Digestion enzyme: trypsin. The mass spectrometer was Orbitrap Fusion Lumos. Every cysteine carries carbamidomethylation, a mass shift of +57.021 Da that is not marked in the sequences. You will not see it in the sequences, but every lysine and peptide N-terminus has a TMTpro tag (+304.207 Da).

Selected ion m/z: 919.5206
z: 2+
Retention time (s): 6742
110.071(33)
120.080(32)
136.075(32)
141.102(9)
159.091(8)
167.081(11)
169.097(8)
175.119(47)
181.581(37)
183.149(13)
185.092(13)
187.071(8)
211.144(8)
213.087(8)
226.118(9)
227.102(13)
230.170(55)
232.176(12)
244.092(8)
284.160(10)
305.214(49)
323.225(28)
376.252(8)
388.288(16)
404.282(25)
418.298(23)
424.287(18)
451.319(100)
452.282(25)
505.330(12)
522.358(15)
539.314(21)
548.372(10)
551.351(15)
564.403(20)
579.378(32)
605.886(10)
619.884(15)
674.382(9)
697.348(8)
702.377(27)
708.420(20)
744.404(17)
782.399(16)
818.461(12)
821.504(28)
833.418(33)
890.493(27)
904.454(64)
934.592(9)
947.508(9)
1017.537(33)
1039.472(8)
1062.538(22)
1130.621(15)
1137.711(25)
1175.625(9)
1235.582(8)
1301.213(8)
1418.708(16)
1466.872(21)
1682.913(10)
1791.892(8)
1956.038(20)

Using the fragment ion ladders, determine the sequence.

Precursor m/z 919.5206, charge 2+, neutral mass 1837.027 Da.

The y ladder begins at 19.018 (water plus a proton) and is read from the C-terminus:
y1 451.319: +432.301 = K(+304.21)
y2 522.358: +71.039 = A
y3 579.378: +57.020 = G
y4 708.420: +129.042 = E
y5 821.504: +113.084 = L/I
y6 934.592: +113.088 = L/I
Subtracting the last y ion from MH+: 903.44 = a stretch of undetermined residues

In the b series, reading runs from the N-terminus and begins at a proton (1.007):
b1 452.282: +451.275 = F with the terminal +304.21
b2 539.314: +87.032 = S
b3 702.377: +163.063 = Y
b4 833.418: +131.041 = M
b5 904.454: +71.036 = A
b6 1017.537: +113.083 = L/I
b7 1130.621: +113.084 = L/I

FSYMAIIEGAK, calculated mass 1837.030 Da, is the peptide that was matched. The steps do not tell L from I, so the letters chosen there are not shown by the ladders.

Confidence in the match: confident
Labelled peaks:
451.319  y1
522.358  y2
579.378  y3
708.420  y4
821.504  y5
934.592  y6
452.282  b1
539.314  b2
702.377  b3
833.418  b4
904.454  b5
1017.537  b6
1130.621  b7
505.330  y2-NH3
424.287  a1
674.382  a3
187.071  internal-EG
120.080  imm(F)
136.075  imm(Y)
305.214  tag ion